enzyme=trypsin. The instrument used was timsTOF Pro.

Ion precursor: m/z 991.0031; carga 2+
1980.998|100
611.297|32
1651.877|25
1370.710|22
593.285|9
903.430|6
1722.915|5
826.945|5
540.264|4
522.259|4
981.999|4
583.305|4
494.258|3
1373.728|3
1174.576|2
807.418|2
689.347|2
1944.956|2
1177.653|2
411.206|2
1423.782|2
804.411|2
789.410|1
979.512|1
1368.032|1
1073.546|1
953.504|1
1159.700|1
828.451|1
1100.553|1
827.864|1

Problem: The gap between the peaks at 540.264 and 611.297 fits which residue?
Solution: Taking the difference yields 71.033, in agreement with alanine (A), residue mass 71.037.

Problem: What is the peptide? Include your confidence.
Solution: EEAPLAPVTAVVDGTSEAPK
Confidence: very strong, 99%

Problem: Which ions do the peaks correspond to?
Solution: b5-H2O 522.26, b5 540.26, a6 583.31, b6-H2O 593.29, b6 611.30, y7 689.35, b8-H2O 789.41, b8 807.42, y9 903.43, b10 979.51, p-H2O^2 982.00, y11 1073.55, y12 1174.58, b12 1177.65, y14 1370.71, y17 1651.88, y18 1722.92, p 1981.00

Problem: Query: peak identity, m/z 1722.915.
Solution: What appears at m/z 1722.915 is y18, namely the last 18 residues (APLAPVTAVVDGTSEAPK), charge 1+.

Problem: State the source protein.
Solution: PH domain-containing protein (PDIGIT_LOCUS1095, A0A9W4U303), residues 446 to 465.